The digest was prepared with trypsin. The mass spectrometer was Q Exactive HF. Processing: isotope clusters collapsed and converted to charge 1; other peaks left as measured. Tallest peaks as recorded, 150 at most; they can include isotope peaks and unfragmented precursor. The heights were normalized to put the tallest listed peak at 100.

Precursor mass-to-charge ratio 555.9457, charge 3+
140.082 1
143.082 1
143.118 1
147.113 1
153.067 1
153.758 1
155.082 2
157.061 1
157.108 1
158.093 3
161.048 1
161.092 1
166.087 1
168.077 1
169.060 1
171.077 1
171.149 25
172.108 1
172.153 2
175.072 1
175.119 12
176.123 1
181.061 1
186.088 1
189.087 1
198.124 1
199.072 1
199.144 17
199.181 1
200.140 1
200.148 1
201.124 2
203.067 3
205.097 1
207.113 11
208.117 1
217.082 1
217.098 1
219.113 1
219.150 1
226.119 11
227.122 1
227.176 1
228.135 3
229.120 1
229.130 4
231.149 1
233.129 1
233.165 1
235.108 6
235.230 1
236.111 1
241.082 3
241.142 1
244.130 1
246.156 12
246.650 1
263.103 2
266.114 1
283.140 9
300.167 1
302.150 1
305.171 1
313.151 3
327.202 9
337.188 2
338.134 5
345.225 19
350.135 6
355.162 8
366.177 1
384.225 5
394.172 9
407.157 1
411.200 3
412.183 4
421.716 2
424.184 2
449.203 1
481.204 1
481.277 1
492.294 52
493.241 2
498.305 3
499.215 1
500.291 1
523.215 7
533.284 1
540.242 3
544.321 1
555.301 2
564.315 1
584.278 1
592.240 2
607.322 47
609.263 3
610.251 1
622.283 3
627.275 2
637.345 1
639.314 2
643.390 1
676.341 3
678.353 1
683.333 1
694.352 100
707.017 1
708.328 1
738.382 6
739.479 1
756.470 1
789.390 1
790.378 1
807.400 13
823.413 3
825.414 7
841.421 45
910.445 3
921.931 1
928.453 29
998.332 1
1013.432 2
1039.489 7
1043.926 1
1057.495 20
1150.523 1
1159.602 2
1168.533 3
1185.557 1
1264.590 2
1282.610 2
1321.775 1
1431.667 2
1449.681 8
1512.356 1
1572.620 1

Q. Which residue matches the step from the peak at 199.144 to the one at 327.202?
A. Here the gap is 128.058, a match for glutamine (Q) with its residue mass of 128.059.

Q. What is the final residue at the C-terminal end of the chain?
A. It is arginine (R).

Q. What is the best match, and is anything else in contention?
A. VVQGPQESFSDFVAR (secure)

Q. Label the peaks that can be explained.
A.
- y1, 175.12
- y2, 246.16
- y3, 345.23
- y4, 492.29
- y4^2, 246.65
- y5, 607.32
- y6, 694.35
- y7, 841.42
- y8, 928.45
- y9, 1057.50
- y10, 1185.56
- y11, 1282.61
- b2, 199.14
- b3, 327.20
- b4, 384.23
- b5, 481.28
- b7, 738.38
- b8, 825.41
- y1-18, 157.11
- y1-17, 158.09
- y2-17, 229.13
- y6-18, 676.34
- y7-18, 823.41
- y8-18, 910.45
- y9-18, 1039.49
- y10-17, 1168.53
- y10-18^2, 584.28
- y11-18, 1264.59
- y13-18, 1449.68
- b8-18, 807.40
- a2, 171.15
- internal GP, 155.08
- internal SD-28, 175.07
- internal QG, 186.09
- internal ES-28, 189.09
- internal PQ-28, 198.12
- internal ES-18, 199.07
- internal VQ-28, 200.14
- internal SD, 203.07
- internal SF-28, 207.11
- internal ES, 217.08
- internal SF-18, 217.10
- internal PQ, 226.12
- internal VQ, 228.14
- internal SF, 235.11
- internal DF, 263.10
- internal QGP, 283.14
- internal FSD, 350.14
- internal PQE, 355.16
- internal QGPQ, 411.20
- internal GPQE, 412.18
- internal SDFV, 449.20
- a2 13C, 172.15
- y1 13C, 176.12
- b2 13C, 200.15
- internal SF-28 13C, 208.12
- internal PQ 13C, 227.12
- internal SF 13C, 236.11

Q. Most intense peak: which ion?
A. m/z 694.352 is due to y6, that is, the last 6 residues (SDFVAR), charge 1+.

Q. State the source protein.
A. human endogenous retrovirus K endopeptidase (gag, Q61213), residues 364 to 378.

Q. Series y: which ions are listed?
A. y1, y2, y3, y4, y5, y6, y7, y8, y9, y10 and y11.

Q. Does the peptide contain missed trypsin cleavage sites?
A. Missed sites: 0.